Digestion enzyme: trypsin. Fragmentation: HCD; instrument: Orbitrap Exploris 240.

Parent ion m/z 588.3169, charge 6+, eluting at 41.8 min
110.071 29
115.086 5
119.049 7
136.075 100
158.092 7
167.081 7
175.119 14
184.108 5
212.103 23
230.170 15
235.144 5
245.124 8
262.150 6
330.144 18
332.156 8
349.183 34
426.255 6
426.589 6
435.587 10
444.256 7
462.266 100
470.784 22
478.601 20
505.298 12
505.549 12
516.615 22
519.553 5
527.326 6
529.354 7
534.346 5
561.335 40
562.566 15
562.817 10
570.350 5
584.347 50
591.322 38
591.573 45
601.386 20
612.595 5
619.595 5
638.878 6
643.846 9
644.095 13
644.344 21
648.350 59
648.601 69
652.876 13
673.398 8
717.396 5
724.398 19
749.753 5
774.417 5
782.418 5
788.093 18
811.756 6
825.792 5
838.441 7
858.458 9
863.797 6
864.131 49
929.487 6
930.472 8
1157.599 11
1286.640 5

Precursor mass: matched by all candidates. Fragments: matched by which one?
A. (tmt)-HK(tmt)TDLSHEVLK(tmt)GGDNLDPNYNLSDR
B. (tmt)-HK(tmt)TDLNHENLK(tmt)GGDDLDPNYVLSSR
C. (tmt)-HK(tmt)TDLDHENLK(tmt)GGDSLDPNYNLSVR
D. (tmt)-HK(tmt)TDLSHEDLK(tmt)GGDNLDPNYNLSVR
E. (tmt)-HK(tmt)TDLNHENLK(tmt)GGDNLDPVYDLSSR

Candidate B.

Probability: 99%
Peak identities: y(1) = 175.119, y(2) = 262.150, y(3) = 349.183, y(4) = 462.266, y(5) = 561.335, y(6) = 724.398, y(7) = 838.441, b(4)(2+) = 470.784, b(5)(2+) = 527.326, b(6)(2+) = 584.347, b(7)(2+) = 652.876, b(7)(3+) = 435.587, b(8)(2+) = 717.396, b(8)(3+) = 478.601, b(9)(2+) = 774.417, b(9)(3+) = 516.615, b(11)(3+) = 673.398, b(14)(3+) = 749.753, b(15)(3+) = 788.093, b(16)(3+) = 825.792, b(17)(3+) = 864.131, y(1)-NH3 = 158.092, y(2)-NH3 = 245.124, y(3)-NH3 = 332.156, y(4)-H2O = 444.256, internal PN-CO = 184.108, internal PN = 212.103, immonium H = 110.071, immonium Y = 136.075, intact tag = 230.170